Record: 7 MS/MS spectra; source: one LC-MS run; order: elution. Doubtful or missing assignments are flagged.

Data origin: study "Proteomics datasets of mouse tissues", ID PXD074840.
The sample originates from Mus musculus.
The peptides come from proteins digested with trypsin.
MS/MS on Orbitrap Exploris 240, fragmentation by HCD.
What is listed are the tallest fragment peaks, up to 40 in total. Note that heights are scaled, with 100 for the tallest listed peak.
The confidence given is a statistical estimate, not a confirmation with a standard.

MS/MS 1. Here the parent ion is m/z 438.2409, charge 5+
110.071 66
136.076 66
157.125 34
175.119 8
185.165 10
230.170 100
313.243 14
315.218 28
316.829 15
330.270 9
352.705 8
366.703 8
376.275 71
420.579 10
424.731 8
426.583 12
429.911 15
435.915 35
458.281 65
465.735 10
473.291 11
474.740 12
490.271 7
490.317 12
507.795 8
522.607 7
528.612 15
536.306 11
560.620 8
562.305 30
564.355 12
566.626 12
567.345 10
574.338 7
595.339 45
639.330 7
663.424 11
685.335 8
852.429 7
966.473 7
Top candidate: (tmt)-IDHHTDK(tmt)YDNNK(tmt) (near certain, 99%)
Protein: Coagulation factor XIII A chain (F13a1, Q8BH61)
Species: Mus musculus
Peak annotations:
  110.071 imm H
  136.076 imm Y
  230.170 cleaved tag
  316.829 b6^3
  366.703 b4^2
  376.275 y1
  435.915 b7^3
  458.281 b2
  465.735 b6-H2O^2
  473.291 y2-NH3
  474.740 b6^2
  490.271 b8^3
  490.317 y2
  528.612 b9^3
  566.626 b10^3
  567.345 a3
  574.338 internal TDK(tmt)
  595.339 b3

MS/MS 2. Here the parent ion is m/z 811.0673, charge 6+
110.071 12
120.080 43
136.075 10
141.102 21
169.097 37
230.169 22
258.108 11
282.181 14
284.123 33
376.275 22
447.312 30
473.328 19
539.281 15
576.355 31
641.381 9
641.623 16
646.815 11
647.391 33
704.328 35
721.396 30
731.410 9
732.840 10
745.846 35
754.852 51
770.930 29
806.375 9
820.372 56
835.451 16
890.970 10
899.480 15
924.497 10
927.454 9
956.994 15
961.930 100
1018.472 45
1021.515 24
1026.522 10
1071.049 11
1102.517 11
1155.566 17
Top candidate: (tmt)-AHC(cam)LSEVEHDTMPADLPAIAADFVEDQEVC(cam)K(tmt)NYAEAK(tmt) (near certain, 99%)
Protein: Albumin (Alb, P07724)
Species: Mus musculus
Peak annotations:
  110.071 imm H
  120.080 imm F
  136.075 imm Y
  141.102 internal PA-CO
  169.097 internal PA
  230.169 cleaved tag
  258.108 internal QE
  282.181 internal LPA
  284.123 internal PAD
  376.275 y1
  447.312 y2
  539.281 internal PAIAAD
  576.355 y3
  641.381 y7^2
  641.623 b15^3
  646.815 b9^2
  647.391 y4
  704.328 b10^2
  721.396 y8^2
  731.410 internal VC(cam)K(tmt)N
  745.846 b11-H2O^2
  754.852 b11^2
  770.930 y9^2
  820.372 b12^2
  835.451 y10^2
  890.970 y11-NH3^2
  899.480 y11^2
  924.497 y6
  927.454 b6
  956.994 y12^2
  961.930 b15^2
  1018.472 b16^2
  1021.515 y13^2
  1026.522 b7
  1071.049 y14^2
  1102.517 b18^2
  1155.566 b8

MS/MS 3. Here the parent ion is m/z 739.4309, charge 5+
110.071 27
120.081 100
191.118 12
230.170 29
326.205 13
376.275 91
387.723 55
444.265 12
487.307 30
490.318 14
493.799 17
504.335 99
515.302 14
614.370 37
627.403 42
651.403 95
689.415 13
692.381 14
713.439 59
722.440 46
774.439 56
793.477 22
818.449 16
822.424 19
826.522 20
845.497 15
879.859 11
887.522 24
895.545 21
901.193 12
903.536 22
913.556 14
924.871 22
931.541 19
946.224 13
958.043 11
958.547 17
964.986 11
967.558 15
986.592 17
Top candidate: (tmt)-LLGNM(ox)IVIVLGHHLGK(tmt)DFTPAAQAAFQK(tmt) (very likely, 90%)
Peak annotations:
  110.071 imm H
  120.081 imm F
  230.170 cleaved tag
  326.205 y3^2
  376.275 y1
  487.307 y2-NH3
  504.335 y2
  627.403 b4
  651.403 y3
  722.440 y4
  774.439 b5
  793.477 y5
  887.522 b6
  901.193 b21^3
  924.871 b22^3
  967.558 b23^3
  986.592 b7
Probable co-eluting peptide: (tmt)-IGDVVLSIDGISAQGMTHLEAQNK(tmt)/4 at m/z 739.41, with y2 490.318, b3 515.302, b4 614.370, y4 689.415, b5 713.439, b6 826.522, b7 913.556, y6 931.541

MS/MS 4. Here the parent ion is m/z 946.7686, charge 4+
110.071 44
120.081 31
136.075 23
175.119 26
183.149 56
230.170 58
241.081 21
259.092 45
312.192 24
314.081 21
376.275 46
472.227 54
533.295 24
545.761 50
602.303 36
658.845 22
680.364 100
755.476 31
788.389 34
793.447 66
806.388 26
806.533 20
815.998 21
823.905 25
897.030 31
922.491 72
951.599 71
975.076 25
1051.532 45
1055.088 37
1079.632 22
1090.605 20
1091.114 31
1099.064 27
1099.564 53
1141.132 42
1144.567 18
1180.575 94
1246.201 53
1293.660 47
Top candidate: (tmt)-TMAFLEEELPITAC(cam)GVYTYGK(tmt)PVPGLVTLR (near certain, 99%)
Protein: Pregnancy zone protein (Pzp, Q61838)
Species: Mus musculus
Peak annotations:
  120.081 imm F
  136.075 imm Y
  175.119 y1
  230.170 cleaved tag
  241.081 internal EE-H2O
  259.092 internal EE
  312.192 internal PIT
  533.295 b3
  680.364 b4
  755.476 y7
  793.447 b5
  897.030 y14^2
  922.491 b6
  951.599 y9
  975.076 y16^2
  1051.532 b7
  1055.088 y17^2
  1090.605 y18^2
  1091.114 y18^2 13C
  1141.132 y19^2
  1180.575 b8
  1246.201 y21^2
  1293.660 b9

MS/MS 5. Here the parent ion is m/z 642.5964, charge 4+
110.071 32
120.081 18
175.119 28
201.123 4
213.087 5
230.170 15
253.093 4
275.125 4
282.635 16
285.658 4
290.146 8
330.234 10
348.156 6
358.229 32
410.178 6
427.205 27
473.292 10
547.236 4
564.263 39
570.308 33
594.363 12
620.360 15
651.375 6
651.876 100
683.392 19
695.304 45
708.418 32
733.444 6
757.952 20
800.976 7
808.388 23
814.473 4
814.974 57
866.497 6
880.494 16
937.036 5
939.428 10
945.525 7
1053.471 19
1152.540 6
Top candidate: (tmt)-QPDLFK(tmt)DIVNMLMHHDR (near certain, 99%)
Peak annotations:
  110.071 imm H
  120.081 imm F
  175.119 y1
  213.087 internal PD
  230.170 cleaved tag
  253.093 internal HD
  275.125 internal HH
  282.635 y4^2
  290.146 y2
  330.234 a1
  348.156 y5^2
  358.229 b1
  410.178 y3-NH3
  427.205 y3
  473.292 internal K(tmt)D
  547.236 y4-NH3
  564.263 y4
  570.308 b3
  594.363 b6^2
  620.360 internal FK(tmt)D
  651.876 b7^2
  683.392 b4
  695.304 y5
  708.418 b8^2
  733.444 internal DLFK(tmt)
  757.952 b9^2
  808.388 y6
  814.974 b10^2
  880.494 b11^2
  937.036 b12^2
  939.428 y7
  945.525 internal PDLFK(tmt)D
  1053.471 y8
  1152.540 y9

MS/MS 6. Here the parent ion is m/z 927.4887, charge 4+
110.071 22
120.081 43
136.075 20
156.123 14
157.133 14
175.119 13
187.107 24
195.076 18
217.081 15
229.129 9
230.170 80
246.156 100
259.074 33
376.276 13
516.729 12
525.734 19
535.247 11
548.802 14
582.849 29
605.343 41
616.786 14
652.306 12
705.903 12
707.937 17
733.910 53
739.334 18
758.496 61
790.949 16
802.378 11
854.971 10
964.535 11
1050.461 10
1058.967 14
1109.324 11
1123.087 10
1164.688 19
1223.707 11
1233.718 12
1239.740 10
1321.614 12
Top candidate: (tmt)-GGVDDEM(ox)TLSAYITMALLESSLPATHPVVSK(tmt) (toss-up, 60%)
Peak annotations:
  110.071 imm H
  136.075 imm Y
  230.170 cleaved tag
  376.276 y1
  582.849 y9^2
  758.496 y5
  790.949 y13^2
  802.378 b6
  1050.461 b8
  1164.688 y9
  1321.614 b11

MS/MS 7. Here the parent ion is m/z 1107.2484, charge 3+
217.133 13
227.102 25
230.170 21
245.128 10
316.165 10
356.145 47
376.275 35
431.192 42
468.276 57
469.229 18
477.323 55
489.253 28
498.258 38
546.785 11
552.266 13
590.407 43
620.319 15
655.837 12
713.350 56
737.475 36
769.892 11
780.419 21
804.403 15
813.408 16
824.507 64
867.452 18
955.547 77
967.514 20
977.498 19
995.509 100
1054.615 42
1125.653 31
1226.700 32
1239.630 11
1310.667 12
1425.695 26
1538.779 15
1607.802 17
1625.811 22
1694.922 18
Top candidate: (tmt)-THPSQSQPFADLSPEELTAVMSFLTK(tmt) (near certain, 99%)
Protein: Amine oxidase [copper-containing] 3 (Aoc3, O70423)
Species: Mus musculus
Peak annotations:
  217.133 internal PF-CO
  227.102 internal PE
  230.170 cleaved tag
  245.128 internal PF
  316.165 internal PFA
  356.145 internal PEE
  376.275 y1
  431.192 internal PFAD
  468.276 b2
  469.229 internal PEEL
  477.323 y2
  489.253 b7-H2O^2
  498.258 b7^2
  546.785 b8^2
  590.407 y3
  620.319 b9^2
  655.837 b10^2
  713.350 b11^2
  737.475 y4
  769.892 b12^2
  780.419 b5
  804.403 b13-H2O^2
  813.408 b13^2
  824.507 y5
  867.452 b6
  955.547 y6
  967.514 a7
  977.498 b7-H2O
  995.509 b7
  1054.615 y7
  1125.653 y8
  1226.700 y9
  1239.630 b9
  1310.667 b10
  1425.695 b11
  1538.779 b12
  1607.802 b13-H2O
  1625.811 b13
  1694.922 y13